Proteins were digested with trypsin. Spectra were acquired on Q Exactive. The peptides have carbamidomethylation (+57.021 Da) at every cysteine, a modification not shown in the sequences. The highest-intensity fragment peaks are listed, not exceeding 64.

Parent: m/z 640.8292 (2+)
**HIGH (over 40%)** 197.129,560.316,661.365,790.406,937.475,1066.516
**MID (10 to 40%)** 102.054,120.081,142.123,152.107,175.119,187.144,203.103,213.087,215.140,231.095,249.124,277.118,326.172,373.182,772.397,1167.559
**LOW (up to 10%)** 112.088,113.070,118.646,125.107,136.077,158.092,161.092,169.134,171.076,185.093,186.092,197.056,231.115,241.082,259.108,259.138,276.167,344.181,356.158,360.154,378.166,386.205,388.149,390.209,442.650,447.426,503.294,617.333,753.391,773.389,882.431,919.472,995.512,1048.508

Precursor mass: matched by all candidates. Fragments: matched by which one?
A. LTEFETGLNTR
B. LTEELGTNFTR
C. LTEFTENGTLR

Option A: LTEFETGLNTR. For the b and y ions, the match counts are 12 for A, 7 for B and 8 for C.

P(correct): 0.99
Matched peaks: 102.054 is imm. E, 112.088 is imm. R-NH3, 120.081 is imm. F, 158.092 is y(1)-NH3, 175.119 is y(1), 187.144 is a(2), 197.129 is b(2)-H2O, 215.140 is b(2), 249.124 is internal EF-CO, 259.108 is internal EF-H2O, 259.138 is y(2)-NH3, 276.167 is y(2), 277.118 is internal EF, 326.172 is b(3)-H2O, 344.181 is b(3), 360.154 is internal TEF-H2O, 373.182 is y(3)-NH3, 378.166 is internal TEF, 386.205 is internal TGLN, 390.209 is y(3), 503.294 is y(4), 560.316 is y(5), 661.365 is y(6), 772.397 is y(7)-H2O, 790.406 is y(7), 919.472 is y(8)-H2O, 937.475 is y(8), 1048.508 is y(9)-H2O, 1066.516 is y(9), 1167.559 is y(10)